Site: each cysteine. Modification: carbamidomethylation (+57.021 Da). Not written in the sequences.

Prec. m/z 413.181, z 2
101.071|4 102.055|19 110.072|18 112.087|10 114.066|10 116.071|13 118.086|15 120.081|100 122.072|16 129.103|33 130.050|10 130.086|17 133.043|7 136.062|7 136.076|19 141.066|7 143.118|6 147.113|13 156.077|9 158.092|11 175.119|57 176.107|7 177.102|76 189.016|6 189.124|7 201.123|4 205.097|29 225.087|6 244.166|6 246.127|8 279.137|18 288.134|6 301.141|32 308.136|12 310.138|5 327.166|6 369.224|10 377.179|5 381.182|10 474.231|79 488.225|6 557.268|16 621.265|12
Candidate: GFM(+15.99)PSDR, 0.98
Modified residues: oxidation on M3
Explained intensity: 54%
Bonds covered: 4 of 6
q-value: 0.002
Specificity: one end was not made by the enzyme
Labelled peaks:
  112.087 immonium R-NH3
  120.081 immonium F
  158.092 y1-NH3
  175.119 y1
  177.102 a2
  205.097 b2
  288.134 b3-CH4SO
  377.179 y3
  381.182 precursor-CH4SO²⁺
  474.231 y4
  557.268 y5-CH4SO
  621.265 y5

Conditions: Sample organism: Rattus norvegicus. Scent marks, urine or clitoral gland extracts diluted in 25 mM ammonium bicarbonate, in-solution trypsin digestion; nanoLC C18 (50 cm) 3-40% acetonitrile gradient, Q Exactive or Q Exactive HF, DDA top-10 HCD, label-free quantification. Sample details: method: nanoLC-MS/MS, data-dependent acquisition, label-free. Digested with trypsin.